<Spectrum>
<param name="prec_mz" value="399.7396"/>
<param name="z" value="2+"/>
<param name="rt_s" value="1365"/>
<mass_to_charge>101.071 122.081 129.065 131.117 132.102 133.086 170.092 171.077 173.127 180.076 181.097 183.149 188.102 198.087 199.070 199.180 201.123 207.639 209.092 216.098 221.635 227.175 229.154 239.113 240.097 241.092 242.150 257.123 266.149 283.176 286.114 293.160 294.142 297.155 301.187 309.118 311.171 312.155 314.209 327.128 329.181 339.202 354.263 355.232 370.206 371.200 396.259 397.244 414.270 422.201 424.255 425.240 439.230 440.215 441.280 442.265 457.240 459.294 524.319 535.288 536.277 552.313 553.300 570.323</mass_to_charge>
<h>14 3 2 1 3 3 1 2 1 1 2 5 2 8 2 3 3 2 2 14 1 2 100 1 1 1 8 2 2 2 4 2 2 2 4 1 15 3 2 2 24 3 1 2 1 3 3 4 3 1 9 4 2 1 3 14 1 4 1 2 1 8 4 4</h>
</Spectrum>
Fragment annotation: 132.102 y1 +L, 229.154 y2 +P, 216.098 b2 +QS, 329.181 b3 +L, 442.265 b4 +L, 570.323 b5 +Q, 339.202 y3-H2O, 198.087 b2-H2O, 199.070 b2-NH3, 311.171 b3-H2O, 312.155 b3-NH3, 424.255 b4-H2O, 425.240 b4-NH3, 552.313 b5-H2O, 553.300 b5-NH3, 101.071 a1, 188.102 a2, 301.187 a3, 414.270 a4, 173.127 internal-SL-CO, 199.180 internal-LL-CO, 201.123 internal-SL, 227.175 internal-LL, 242.150 internal-LQ, 314.209 internal-SLL, 355.232 internal-LLQ
Potential peptides:
#1 QSLLQPL, 0.99
Formula: C36H63N9O11
Calculated mass: 797.4647 Da
Matched intensity: 76%
Backbone bonds with an ion: 5 of 6
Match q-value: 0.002
Termini: one end was not made by the enzyme
Order taken from the database: Q1-S2

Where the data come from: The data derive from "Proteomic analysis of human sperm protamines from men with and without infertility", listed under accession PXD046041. Organism of origin: Homo sapiens. Sample details: material: sperm; extract: acid-extracted protamines, gel bands of protamine 1 and 2. Digest: chymotrypsin. Note that the instrument was Orbitrap Fusion Lumos.